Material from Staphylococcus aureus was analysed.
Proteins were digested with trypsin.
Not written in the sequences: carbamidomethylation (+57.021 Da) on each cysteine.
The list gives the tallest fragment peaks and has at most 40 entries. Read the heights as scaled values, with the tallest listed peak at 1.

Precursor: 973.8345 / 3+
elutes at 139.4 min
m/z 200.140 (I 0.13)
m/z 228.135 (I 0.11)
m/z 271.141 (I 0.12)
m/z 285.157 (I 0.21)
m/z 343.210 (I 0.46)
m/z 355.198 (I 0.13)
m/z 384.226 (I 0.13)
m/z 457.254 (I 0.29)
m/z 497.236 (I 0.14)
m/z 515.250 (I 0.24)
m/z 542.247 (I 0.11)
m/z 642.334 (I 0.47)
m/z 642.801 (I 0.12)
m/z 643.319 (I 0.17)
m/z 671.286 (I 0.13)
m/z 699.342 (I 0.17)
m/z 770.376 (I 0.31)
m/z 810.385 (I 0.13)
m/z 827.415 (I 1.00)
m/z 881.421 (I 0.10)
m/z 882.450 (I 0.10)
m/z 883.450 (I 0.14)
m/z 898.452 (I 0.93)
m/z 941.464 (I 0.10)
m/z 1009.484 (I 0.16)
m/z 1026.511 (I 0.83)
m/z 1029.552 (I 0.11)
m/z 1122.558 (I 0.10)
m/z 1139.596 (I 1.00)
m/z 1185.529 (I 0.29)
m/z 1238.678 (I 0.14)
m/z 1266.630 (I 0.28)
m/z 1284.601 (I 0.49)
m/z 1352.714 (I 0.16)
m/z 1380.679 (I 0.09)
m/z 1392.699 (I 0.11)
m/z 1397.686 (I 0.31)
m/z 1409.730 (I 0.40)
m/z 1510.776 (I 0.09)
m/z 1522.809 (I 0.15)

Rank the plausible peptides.
ETGLNPSEIDEVIIGNVLQAGQGQNPAR
Estimated confidence: very high, 99%

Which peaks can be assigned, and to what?
343.210 → y3
457.254 → y4
642.334 → y6
827.415 → y8
898.452 → y9
1026.511 → y10
1139.596 → y11
1238.678 → y12
1352.714 → y13
1409.730 → y14
1522.809 → y15
515.250 → b5
941.464 → b9
1185.529 → b11
1284.601 → b12
1397.686 → b13
1510.776 → b14
810.385 → y8-NH3
881.421 → y9-NH3
1009.484 → y10-NH3
1122.558 → y11-NH3
1392.699 → y14-NH3
497.236 → b5-H2O
200.140 → LN-CO internal
228.135 → LN internal
271.141 → GNV internal
285.157 → GLN internal
384.226 → IGNV internal
542.247 → PSEID internal
671.286 → PSEIDE internal

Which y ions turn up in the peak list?
y3, y4, y6, y8, y9, y10, y11, y12, y13, y14 and y15.

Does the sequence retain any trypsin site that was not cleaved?
No missed cleavages.